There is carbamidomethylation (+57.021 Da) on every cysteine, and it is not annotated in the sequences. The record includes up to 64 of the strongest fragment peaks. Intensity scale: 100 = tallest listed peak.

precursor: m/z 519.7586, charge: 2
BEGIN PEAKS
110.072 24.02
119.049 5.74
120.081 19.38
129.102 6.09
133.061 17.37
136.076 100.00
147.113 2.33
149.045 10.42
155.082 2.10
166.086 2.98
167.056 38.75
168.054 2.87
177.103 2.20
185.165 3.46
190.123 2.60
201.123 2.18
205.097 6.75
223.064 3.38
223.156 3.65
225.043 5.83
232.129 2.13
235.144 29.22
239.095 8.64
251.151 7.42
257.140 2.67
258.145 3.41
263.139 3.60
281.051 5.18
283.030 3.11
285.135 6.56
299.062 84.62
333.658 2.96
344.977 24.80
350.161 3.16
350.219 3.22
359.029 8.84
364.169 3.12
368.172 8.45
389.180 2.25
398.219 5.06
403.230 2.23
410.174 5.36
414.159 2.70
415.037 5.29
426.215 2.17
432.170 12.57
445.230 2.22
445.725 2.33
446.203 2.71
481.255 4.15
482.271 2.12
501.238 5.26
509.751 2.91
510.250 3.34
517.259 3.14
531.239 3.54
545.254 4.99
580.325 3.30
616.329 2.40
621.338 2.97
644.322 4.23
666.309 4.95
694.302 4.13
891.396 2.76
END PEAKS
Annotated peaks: 133.061 = y1 +N, 232.129 = y2 +V, 482.271 = y4 +HL, 263.139 = b2 +YV, 410.174 = b3 +M(ox), 694.302 = b5 +FH, 235.144 = a2, 666.309 = a5, 350.219 = HLV internal, 398.219 = FHL internal, 432.170 = M(ox)FH internal, 531.239 = VM(ox)FH internal, 545.254 = M(ox)FHL internal, 110.072 = H immonium, 120.081 = F immonium, 136.076 = Y immonium
Assignment: YVM(ox)FHLVN
Posterior probability: 70%
Close rivals: other, 30%
Neutral mass: 1037.503 Da

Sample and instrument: Origin (species): Rattus norvegicus. Recorded for this sample: method: nanoLC-MS/MS, data-dependent acquisition, label-free. The peptides result from digestion with trypsin.